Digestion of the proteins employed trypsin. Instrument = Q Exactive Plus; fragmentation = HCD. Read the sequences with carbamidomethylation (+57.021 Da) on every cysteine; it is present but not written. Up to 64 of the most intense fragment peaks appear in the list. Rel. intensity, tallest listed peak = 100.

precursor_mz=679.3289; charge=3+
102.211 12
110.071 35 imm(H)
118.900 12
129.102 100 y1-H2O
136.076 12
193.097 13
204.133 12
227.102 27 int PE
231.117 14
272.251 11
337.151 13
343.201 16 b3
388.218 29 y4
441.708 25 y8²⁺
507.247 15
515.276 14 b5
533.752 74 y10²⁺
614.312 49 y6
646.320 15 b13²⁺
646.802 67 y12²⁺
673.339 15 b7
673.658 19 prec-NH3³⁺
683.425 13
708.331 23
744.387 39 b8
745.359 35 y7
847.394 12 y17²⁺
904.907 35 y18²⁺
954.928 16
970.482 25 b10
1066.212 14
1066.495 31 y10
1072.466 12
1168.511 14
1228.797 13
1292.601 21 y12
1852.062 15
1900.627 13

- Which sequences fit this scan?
  KVDTAGTAPEPSHMPESGPK 99%